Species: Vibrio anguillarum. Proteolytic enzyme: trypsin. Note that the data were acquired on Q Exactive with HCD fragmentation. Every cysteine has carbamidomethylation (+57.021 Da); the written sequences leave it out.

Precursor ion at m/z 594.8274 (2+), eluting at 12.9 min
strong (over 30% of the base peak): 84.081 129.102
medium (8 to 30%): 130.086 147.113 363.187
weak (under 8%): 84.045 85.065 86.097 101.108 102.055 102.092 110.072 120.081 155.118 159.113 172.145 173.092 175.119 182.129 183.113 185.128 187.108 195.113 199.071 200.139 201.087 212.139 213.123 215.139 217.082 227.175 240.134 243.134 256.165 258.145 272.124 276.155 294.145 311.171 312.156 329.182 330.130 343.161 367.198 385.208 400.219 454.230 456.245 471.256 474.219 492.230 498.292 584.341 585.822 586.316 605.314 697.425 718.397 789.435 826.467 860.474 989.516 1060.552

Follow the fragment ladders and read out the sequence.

Given a precursor m/z of 594.8274 and a charge of 2+, the neutral mass equals 1187.640 Da.

y ladder from the C-terminus, baseline water + proton = 19.018:
y1 147.113: +128.095 = K
y2 276.155: +129.042 = E
y3 363.187: +87.032 = S
y4 492.230: +129.043 = E
y5 605.314: +113.084 = L/I
y6 718.397: +113.083 = L/I
y7 789.435: +71.038 = A
y8 860.474: +71.039 = A
y9 989.516: +129.042 = E
y10 1060.552: +71.036 = A
Remainder from the last y ion to MH+: 128.10 = K

The b series goes from the N-terminus, and its starting value is a proton (1.007):
b2 200.139: +199.132 = a gap, perhaps A + K
b3 329.182: +129.043 = E
b4 400.219: +71.037 = A
b5 471.256: +71.037 = A
b6 584.341: +113.085 = L/I
b7 697.425: +113.084 = L/I
b8 826.467: +129.042 = E
(MH+ - H2O) less the final b ion: 344.17 = a gap, not read here

With a calculated mass of 1187.640 Da, KAEAALLESEK is the matched peptide. The masses do not tell L from I, so that choice is not read from the ladders.

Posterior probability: 99%
Interpreted peaks: {"147.113": "y1", "276.155": "y2", "363.187": "y3", "492.230": "y4", "605.314": "y5", "718.397": "y6", "789.435": "y7", "860.474": "y8", "989.516": "y9", "1060.552": "y10", "200.139": "b2", "329.182": "b3", "400.219": "b4", "471.256": "b5", "584.341": "b6", "697.425": "b7", "826.467": "b8", "129.102": "y1-H2O", "130.086": "y1-NH3", "258.145": "y2-H2O", "474.219": "y4-H2O", "182.129": "b2-H2O", "183.113": "b2-NH3", "311.171": "b3-H2O", "312.156": "b3-NH3", "454.230": "b5-NH3", "101.108": "a1", "172.145": "a2", "585.822": "precursor-H2O++", "586.316": "precursor-NH3++", "256.165": "int. AAL", "272.124": "int. AEA", "343.161": "int. AEAA", "385.208": "int. EAAL", "84.045": "E-H2O immonium", "84.081": "K-NH3 immonium", "86.097": "L/I immonium", "102.055": "E immonium"}